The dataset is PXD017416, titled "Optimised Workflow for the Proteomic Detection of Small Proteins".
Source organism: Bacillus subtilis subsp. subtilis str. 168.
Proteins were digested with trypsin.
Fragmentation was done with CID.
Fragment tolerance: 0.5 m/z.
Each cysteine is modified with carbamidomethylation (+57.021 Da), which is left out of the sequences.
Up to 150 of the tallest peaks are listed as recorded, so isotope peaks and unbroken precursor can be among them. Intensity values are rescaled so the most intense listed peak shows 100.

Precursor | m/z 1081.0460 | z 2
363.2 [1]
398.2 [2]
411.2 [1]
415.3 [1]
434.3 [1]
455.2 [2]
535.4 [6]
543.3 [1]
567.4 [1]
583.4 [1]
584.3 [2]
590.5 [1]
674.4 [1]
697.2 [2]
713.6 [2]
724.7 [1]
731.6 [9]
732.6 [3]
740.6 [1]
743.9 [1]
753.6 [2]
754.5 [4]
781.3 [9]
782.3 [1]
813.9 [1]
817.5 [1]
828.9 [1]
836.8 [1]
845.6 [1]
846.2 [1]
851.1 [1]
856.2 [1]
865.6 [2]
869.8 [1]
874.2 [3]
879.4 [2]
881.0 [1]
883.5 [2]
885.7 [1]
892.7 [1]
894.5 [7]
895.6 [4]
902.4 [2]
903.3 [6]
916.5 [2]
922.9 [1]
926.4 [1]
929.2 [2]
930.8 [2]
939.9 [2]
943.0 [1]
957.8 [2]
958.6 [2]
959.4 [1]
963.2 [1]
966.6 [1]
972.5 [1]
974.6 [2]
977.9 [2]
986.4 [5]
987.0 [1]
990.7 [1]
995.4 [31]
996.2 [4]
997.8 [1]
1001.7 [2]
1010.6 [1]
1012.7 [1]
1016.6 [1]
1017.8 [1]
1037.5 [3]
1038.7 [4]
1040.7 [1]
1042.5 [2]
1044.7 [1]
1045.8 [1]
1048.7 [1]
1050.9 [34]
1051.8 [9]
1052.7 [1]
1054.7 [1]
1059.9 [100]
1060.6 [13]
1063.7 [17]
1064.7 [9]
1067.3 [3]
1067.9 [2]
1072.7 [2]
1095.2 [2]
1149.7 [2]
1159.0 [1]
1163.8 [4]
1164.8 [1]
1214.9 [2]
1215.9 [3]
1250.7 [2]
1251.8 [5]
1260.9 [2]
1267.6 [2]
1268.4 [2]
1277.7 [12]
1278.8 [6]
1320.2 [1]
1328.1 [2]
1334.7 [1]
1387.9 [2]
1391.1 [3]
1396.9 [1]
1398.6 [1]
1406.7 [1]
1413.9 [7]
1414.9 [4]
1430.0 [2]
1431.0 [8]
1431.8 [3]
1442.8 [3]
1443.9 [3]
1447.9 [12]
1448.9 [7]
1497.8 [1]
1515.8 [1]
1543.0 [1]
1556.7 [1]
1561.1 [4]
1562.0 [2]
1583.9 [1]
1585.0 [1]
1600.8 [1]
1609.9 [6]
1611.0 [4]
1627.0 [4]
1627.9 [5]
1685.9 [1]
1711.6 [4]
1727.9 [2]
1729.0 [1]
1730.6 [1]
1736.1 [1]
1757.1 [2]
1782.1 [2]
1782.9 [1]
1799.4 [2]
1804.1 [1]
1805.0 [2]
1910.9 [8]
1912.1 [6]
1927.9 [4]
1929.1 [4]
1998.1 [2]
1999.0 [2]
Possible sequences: {"[Carbamyl]-EGQGGELGINIRYPVTAESK": "85%"}
Mods: carbamylation on the N-terminus | Formula: C92H149N27O33 | Theoretical neutral mass: 2160.0811 Da | Precursor mass error: -1.7 ppm | Protein match: Putative dipeptidase YtjP (ytjP, O34944) | Residues: 338-357 | Protein's organism: Bacillus subtilis | Residues the ladder does not order: G2-G4, G5-E6, P14-V15, T16-E18, S19-K20
Matched peaks: 535.4 y5 | 731.6 y7 | 894.5 y8 | 1050.9 y9 | 1163.8 y10 | 1277.7 y11 | 1391.1 y12 | 1447.9 y13 | 1561.1 y14 | 781.3 y14^2 | 874.2 y16^2 | 995.4 y19^2 | 1627.0 b15 | 1927.9 b18 | 713.6 y7-18 | 1260.9 y11-17 | 753.6 b8-18 | 754.5 b8-17 | 1413.9 b13-17 | 1609.9 b15-17 | 1910.9 b18-17 | 732.6 y7 iso1 | 895.6 y8 iso1 | 1051.8 y9 iso1 | 1164.8 y10 iso1 | 1278.8 y11 iso1 | 1414.9 b13-17 iso1 | 1448.9 y13 iso1 | 1562.0 y14 iso1 | 1611.0 b15-17 iso1 | 1912.1 b18-17 iso1 | 1929.1 b18 iso1